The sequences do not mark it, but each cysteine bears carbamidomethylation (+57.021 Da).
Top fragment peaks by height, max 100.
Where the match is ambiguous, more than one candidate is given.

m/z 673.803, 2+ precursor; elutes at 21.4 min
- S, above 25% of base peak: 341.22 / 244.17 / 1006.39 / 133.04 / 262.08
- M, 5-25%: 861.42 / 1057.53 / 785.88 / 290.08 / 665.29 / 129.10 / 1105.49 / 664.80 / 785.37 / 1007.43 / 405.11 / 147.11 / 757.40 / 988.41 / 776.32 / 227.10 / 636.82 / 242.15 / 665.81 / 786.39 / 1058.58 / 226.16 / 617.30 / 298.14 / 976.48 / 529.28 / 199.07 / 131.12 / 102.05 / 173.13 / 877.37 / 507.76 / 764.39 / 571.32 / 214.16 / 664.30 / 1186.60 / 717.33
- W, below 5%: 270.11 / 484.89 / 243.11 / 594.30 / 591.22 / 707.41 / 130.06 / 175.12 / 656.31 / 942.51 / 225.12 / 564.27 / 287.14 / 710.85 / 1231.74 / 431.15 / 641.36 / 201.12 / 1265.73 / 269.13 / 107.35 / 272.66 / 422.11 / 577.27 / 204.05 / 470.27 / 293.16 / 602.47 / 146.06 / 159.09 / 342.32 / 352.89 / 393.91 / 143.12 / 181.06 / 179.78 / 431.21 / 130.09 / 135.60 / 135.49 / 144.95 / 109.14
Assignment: CEDGKWTEPPK 0.99
Modifications: only the fixed ones | Chemical formula: C58H87N15O20S | Calculated mass: 1345.5973 Da | Bonds covered: 7 of 10 | Source protein: Coagulation factor XIII B chain (F13B, P05160) | Protein positions: 316-326 | Taxon: Homo sapiens | Measured neutral mass: 1345.591 Da
Fragment assignments: y1 (147.11) | y2 (244.17) | y3 (341.22) | y4 (470.27) | y5 (571.32) | y8 (942.51) | y9 (1057.53) | y9++ (529.28) | b2 (290.08) | b3 (405.11) | b8 (1006.39) | y1-H2O (129.10) | y2-H2O (226.16) | a1 (133.04) | a2 (262.08) | prec-H2O++ (664.80) | prec-NH3++ (665.29) | internal EP (227.10) | immonium E (102.05) | immonium W (159.09)

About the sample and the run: Species of origin: Homo sapiens. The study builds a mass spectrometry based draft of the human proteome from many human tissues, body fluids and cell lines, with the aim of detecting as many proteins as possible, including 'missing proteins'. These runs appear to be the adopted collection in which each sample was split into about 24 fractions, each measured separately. The proteins had been digested by trypsin. Peptides were fragmented with HCD.